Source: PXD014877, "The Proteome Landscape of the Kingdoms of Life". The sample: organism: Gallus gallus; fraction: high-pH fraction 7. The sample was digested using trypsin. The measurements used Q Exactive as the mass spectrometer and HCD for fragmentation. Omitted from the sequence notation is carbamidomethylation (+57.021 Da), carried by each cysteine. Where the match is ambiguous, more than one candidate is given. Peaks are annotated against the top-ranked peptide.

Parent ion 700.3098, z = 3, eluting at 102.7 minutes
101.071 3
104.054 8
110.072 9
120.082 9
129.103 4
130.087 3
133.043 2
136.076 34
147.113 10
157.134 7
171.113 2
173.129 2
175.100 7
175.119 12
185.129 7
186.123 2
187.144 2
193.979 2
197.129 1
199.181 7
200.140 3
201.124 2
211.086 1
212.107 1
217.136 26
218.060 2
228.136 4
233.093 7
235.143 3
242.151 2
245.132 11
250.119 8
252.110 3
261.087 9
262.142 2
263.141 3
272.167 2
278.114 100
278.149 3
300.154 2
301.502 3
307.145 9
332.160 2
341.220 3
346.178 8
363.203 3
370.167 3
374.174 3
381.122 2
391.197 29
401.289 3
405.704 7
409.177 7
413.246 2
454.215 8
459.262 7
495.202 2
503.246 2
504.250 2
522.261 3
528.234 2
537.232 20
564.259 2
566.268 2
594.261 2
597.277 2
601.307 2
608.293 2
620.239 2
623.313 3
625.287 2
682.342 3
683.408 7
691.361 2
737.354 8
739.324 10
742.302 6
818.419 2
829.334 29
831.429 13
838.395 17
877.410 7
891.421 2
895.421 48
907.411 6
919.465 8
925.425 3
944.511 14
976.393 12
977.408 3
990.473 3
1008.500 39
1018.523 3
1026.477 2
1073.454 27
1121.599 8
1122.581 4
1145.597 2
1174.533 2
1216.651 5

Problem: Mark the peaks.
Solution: y1 at 147.113; y2 at 307.145; y3 at 454.215; y5 at 742.302; y6 at 829.334; y7 at 976.393; y8 at 1073.454; y8(2+) at 537.232; b2 at 245.132; b3 at 374.174; b5 at 625.287; b6 at 739.324; b6(2+) at 370.167; b7 at 838.395; b8 at 925.425; b9 at 1026.477; y1-H2O at 129.103; y1-NH3 at 130.087; y4-H2O at 564.259; y8-H2O(2+) at 528.234; b8-H2O at 907.411; a2 at 217.136; a3 at 346.178; int(PFS) at 332.160; Imm-Q at 101.071; Imm-M at 104.054; Imm-H at 110.072; Imm-F at 120.082; Imm-C(cam) at 133.043

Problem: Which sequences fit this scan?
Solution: MIENHNVSTPFSCQFCK (confidence 99%)
Probably mixed in: YNILGTNTIM[Oxidation]DK (2+), giving y2 at 262.142; b2 at 278.114; b3 at 391.197; y3 at 409.177; y4 at 522.261; y5 at 623.313; y6 at 737.354; y8 at 895.421; y10 at 1121.599